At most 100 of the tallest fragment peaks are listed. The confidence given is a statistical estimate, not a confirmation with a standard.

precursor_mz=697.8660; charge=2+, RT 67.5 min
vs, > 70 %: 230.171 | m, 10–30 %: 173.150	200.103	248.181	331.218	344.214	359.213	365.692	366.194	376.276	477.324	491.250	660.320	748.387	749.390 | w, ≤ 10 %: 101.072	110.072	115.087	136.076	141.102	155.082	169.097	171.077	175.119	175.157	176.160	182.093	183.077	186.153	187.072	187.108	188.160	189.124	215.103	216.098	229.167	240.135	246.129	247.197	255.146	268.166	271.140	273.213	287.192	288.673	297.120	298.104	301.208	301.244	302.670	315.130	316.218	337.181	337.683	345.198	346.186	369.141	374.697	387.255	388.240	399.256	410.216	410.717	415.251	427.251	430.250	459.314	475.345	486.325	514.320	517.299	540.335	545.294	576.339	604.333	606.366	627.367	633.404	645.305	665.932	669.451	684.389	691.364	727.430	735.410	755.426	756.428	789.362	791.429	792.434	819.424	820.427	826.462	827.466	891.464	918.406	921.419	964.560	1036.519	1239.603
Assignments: 376.276 -> y1 | 477.324 -> y2 | 606.366 -> y3 | 735.410 -> y4 | 1036.519 -> y6 | 359.213 -> b1 | 545.294 -> b2 | 660.320 -> b3 | 789.362 -> b4 | 918.406 -> b5 | 459.314 -> y2-H2O | 331.218 -> a1 | 517.299 -> a2 | 230.171 -> intact tag
Assignment: (tmt)-EWDEETK(tmt) [0.99]
Modifications: a TMT 6/10/11-plex tag on the N-terminus and a TMT 6/10/11-plex tag on K7
Molecular formula: C56[13C]8H97N11[15N]2O21
Calculated mass: 1393.7131 Da
Bonds covered: 6 of 6
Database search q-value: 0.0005
Organism: Emiliania huxleyi

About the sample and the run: In terms of species, the sample is from Emiliania huxleyi. enzyme=trypsin. How were the spectra acquired? On Q Exactive HF, using HCD.